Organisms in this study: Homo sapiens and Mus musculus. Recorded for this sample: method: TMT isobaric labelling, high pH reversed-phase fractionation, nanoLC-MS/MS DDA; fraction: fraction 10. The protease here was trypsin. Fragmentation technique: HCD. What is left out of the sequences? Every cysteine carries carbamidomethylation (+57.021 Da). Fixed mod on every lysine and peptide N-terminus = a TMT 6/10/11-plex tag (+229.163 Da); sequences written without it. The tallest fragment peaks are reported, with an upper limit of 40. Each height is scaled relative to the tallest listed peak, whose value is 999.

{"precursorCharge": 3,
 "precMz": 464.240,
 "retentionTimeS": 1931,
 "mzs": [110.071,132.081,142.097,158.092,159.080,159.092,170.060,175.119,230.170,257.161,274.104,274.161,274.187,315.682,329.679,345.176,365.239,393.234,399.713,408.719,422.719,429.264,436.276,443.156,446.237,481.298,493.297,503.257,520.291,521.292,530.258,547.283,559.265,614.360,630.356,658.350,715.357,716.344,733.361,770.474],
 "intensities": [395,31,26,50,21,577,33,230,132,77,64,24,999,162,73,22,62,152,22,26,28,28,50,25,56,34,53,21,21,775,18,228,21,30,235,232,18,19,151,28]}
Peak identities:
y1	175.119
y2	274.187
y4	446.237
y5	547.283
y6	733.361
b1	393.234
b3	521.292
b4	658.350
b4^2	329.679
b5^2	422.719
b8^2	559.265
y1-NH3	158.092
y2-NH3	257.161
y5-NH3	530.258
y6-H2O	715.357
a1	365.239
a2	436.276
a3	493.297
a4	630.356
internal TGD	274.104
immonium H	110.071
immonium W	159.092
cleaved tag	230.170
Shortlist:
* YAGHWTGDVR (confident)
Bonds covered: 7 of 9
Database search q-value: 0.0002
Protein match: Lysosomal alpha-glucosidase (Gaa, P70699)
Protein positions: 609-618
Taxon: Mus musculus
Neutral mass: 1389.698 Da
Order not fixed by the main ion series: A2-G3, G7-D8